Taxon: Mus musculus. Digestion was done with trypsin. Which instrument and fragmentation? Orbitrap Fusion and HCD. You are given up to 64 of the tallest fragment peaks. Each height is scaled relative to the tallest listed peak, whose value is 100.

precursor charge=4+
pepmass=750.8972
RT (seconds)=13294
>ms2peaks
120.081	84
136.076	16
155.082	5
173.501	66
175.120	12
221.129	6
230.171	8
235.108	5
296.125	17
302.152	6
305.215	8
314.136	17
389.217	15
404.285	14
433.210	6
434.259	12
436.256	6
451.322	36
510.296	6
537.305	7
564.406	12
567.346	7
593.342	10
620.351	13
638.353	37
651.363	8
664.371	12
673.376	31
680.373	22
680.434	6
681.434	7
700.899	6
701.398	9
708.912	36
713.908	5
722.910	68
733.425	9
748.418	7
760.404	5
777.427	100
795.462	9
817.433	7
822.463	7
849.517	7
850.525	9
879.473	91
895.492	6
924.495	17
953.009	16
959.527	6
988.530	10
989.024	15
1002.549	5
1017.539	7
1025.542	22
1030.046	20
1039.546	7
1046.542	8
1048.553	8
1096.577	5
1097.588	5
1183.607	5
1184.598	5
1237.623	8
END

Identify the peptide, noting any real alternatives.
{"(tmtpro)-ETVTQRPGATVPTDFATFPSSAFLR": "confident"}

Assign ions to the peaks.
[(175.12, "y1"), (593.34, "y5"), (680.37, "y6"), (777.43, "y7"), (389.22, "y7++"), (924.50, "y8"), (1025.54, "y9"), (1096.58, "y10"), (434.26, "b1"), (510.30, "b6++"), (673.38, "b10++"), (722.91, "b11++"), (879.47, "b14++"), (953.01, "b15++"), (988.53, "b16++"), (760.40, "y7-NH3"), (1002.55, "b6-NH3"), (664.37, "b10-H2O++"), (713.91, "b11-H2O++"), (1030.05, "b17-H2O++"), (155.08, "internal PG"), (296.13, "internal PTD-H2O"), (314.14, "internal PTD"), (433.21, "internal TFPS"), (120.08, "immonium F"), (305.22, "intact tag"), (989.02, "b16++ M+1"), (1097.59, "y10 M+1")]

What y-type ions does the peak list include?
y1, y5, y6, y7, y8, y9 and y10.